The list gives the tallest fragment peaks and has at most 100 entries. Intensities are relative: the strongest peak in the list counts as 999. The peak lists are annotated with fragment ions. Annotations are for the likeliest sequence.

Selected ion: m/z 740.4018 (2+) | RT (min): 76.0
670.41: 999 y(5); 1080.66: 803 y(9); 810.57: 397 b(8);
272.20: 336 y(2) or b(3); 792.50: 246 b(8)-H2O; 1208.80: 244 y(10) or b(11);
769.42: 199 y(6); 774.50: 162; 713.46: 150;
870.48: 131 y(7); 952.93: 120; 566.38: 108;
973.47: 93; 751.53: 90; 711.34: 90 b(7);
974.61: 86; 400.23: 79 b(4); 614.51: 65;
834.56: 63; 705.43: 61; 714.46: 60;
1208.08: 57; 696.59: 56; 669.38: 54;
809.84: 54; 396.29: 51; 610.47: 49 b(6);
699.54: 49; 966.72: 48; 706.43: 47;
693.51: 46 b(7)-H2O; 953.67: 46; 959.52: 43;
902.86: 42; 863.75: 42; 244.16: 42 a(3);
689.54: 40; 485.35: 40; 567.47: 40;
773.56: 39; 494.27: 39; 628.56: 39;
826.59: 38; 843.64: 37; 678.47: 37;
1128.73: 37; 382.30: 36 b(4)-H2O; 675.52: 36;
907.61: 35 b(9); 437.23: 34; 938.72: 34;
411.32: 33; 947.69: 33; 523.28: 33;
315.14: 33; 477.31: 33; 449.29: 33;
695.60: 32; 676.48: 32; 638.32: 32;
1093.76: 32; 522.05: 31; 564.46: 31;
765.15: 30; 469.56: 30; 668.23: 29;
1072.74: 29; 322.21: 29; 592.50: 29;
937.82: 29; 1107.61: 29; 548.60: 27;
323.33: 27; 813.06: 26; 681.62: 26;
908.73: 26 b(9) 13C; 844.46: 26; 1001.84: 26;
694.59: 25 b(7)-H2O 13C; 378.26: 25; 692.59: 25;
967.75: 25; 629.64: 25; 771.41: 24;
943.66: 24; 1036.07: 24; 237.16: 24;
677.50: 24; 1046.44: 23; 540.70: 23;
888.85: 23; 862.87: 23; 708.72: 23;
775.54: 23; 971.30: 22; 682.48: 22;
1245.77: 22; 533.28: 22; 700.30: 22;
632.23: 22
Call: SLAQPLTVPWDPR (prob. 99%)
Mods: none
Elemental formula: C68H106N18O19
Monoisotopic mass: 1478.7882 Da
Explained intensity: 53%
Backbone bonds with an ion: 5 of 12
Source protein: Zinc-alpha-2-glycoprotein (JEQ12_012694, A0A835ZKB3)
Species: Ovis aries
Neutral mass: 1478.789 Da
Order not shown by the fragments: S1-Q4, P5-L6, W10-R13

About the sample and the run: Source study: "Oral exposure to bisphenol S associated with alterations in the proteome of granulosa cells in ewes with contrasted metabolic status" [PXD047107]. Sample: Ovis aries. Protein cleavage by trypsin. Measured on LTQ Orbitrap Velos. Low-resolution MS/MS; allow 0.5 m/z on fragment masses.